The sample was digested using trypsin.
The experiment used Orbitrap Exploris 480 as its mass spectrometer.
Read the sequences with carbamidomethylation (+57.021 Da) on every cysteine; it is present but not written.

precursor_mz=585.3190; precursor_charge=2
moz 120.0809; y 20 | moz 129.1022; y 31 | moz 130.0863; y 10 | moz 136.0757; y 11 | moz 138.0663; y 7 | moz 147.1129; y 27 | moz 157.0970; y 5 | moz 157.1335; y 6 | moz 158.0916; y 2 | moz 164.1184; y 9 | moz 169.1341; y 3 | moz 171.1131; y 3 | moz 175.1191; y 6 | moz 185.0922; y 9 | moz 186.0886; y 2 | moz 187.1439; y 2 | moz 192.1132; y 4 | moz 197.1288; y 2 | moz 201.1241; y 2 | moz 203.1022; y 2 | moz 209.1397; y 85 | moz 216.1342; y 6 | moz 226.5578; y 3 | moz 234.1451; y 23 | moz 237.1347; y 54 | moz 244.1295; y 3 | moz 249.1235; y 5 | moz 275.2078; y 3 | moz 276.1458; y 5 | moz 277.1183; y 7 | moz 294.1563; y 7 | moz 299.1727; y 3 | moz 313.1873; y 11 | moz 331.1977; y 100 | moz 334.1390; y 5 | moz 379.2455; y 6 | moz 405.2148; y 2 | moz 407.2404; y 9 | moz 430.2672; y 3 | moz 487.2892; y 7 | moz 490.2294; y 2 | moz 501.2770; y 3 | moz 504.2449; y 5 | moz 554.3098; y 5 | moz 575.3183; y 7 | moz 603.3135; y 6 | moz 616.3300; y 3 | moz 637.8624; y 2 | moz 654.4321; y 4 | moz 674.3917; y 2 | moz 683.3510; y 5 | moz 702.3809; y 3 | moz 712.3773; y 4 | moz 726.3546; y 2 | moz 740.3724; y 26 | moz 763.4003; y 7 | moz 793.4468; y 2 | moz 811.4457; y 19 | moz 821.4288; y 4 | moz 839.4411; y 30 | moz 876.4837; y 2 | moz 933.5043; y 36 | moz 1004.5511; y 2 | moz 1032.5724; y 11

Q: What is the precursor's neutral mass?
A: 1168.623 Da = 2 × (m/z − 1.00728).

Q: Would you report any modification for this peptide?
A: None.

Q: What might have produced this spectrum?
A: HVGIFEGVPSK
Assignment confidence: 99%
Other candidates: n/a

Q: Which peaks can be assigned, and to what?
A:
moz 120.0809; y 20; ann imm(F) | moz 129.1022; y 31; ann y_1-H2O | moz 130.0863; y 10; ann y_1-NH3 | moz 136.0757; y 11; ann n/a | moz 138.0663; y 7; ann n/a | moz 147.1129; y 27; ann y_1 | moz 157.0970; y 5; ann int. VG | moz 157.1335; y 6; ann n/a | moz 158.0916; y 2; ann n/a | moz 164.1184; y 9; ann n/a | moz 169.1341; y 3; ann int. VP-CO | moz 171.1131; y 3; ann int. GI | moz 175.1191; y 6; ann n/a | moz 185.0922; y 9; ann int. PS | moz 186.0886; y 2; ann n/a | moz 187.1439; y 2; ann n/a | moz 192.1132; y 4; ann n/a | moz 197.1288; y 2; ann int. VP | moz 201.1241; y 2; ann n/a | moz 203.1022; y 2; ann n/a | moz 209.1397; y 85; ann a_2 | moz 216.1342; y 6; ann y_2-H2O | moz 226.5578; y 3; ann n/a | moz 234.1451; y 23; ann y_2 | moz 237.1347; y 54; ann b_2 | moz 244.1295; y 3; ann n/a | moz 249.1235; y 5; ann int. FE-CO | moz 275.2078; y 3; ann n/a | moz 276.1458; y 5; ann b_3-H2O | moz 277.1183; y 7; ann int. FE | moz 294.1563; y 7; ann b_3 | moz 299.1727; y 3; ann n/a | moz 313.1873; y 11; ann y_3-H2O | moz 331.1977; y 100; ann y_3 | moz 334.1390; y 5; ann int. FEG | moz 379.2455; y 6; ann a_4 | moz 405.2148; y 2; ann n/a | moz 407.2404; y 9; ann b_4 | moz 430.2672; y 3; ann y_4 | moz 487.2892; y 7; ann y_5 | moz 490.2294; y 2; ann n/a | moz 501.2770; y 3; ann n/a | moz 504.2449; y 5; ann n/a | moz 554.3098; y 5; ann b_5 | moz 575.3183; y 7; ann n/a | moz 603.3135; y 6; ann n/a | moz 616.3300; y 3; ann y_6 | moz 637.8624; y 2; ann n/a | moz 654.4321; y 4; ann n/a | moz 674.3917; y 2; ann n/a | moz 683.3510; y 5; ann b_6 | moz 702.3809; y 3; ann n/a | moz 712.3773; y 4; ann a_7 | moz 726.3546; y 2; ann n/a | moz 740.3724; y 26; ann b_7 | moz 763.4003; y 7; ann y_7 | moz 793.4468; y 2; ann n/a | moz 811.4457; y 19; ann a_8 | moz 821.4288; y 4; ann b_8-H2O | moz 839.4411; y 30; ann b_8 | moz 876.4837; y 2; ann y_8 | moz 933.5043; y 36; ann y_9 | moz 1004.5511; y 2; ann n/a | moz 1032.5724; y 11; ann y_10

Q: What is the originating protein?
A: GMP synthase [glutamine-hydrolyzing] (guaA, H9UA61), residues 114 to 124.

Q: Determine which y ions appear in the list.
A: y1, y2, y3, y4, y5, y6, y7, y8, y9 and y10.

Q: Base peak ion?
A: m/z 331.1977 is due to y_3, that is, the last 3 residues (PSK), charge 1+.

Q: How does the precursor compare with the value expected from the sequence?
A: The theoretical m/z is 585.3193, which gives an error of -0.5 ppm.